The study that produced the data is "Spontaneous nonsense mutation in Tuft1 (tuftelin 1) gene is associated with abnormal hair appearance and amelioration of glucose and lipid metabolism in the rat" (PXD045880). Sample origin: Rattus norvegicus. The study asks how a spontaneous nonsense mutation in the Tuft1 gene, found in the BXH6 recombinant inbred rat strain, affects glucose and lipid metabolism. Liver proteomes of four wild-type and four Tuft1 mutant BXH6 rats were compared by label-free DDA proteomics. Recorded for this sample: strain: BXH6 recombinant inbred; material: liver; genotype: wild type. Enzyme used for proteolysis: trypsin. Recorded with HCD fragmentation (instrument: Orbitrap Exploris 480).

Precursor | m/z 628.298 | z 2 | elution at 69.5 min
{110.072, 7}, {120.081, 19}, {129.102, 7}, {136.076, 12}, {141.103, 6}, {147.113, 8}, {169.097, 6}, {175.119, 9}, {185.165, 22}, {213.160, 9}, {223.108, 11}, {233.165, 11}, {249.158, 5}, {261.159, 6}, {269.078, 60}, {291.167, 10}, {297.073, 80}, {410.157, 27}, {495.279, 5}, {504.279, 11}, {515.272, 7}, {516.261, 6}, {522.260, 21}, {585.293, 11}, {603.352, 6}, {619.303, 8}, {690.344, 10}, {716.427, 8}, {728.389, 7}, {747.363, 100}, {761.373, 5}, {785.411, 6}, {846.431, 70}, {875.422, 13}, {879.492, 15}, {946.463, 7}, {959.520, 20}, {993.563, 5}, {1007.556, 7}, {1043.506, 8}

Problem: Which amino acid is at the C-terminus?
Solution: Lysine, written K.

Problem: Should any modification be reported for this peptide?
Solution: Yes, the peptide bears methylthio (MMTS) blocking on C1.

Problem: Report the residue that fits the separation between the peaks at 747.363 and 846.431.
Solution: The gap equals 99.068 and corresponds to valine (V), which has a residue mass of 99.068.

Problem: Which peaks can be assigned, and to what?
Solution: 747.363 is y8, 297.073 is b2, 846.431 is y9, 269.078 is a2, 410.157 is b3, 185.165 is int. IV-CO, 959.520 is y10, 120.081 is Imm-F, 233.165 is int. FI-CO, 504.279 is y5, 291.167 is y3, 690.344 is y7, 213.160 is int. IV, 619.303 is y6, 147.113 is y1, 129.102 is y1-H2O, 261.159 is int. FI

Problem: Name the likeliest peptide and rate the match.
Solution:
1. C(mmts)FIVGADNVGSK | 99%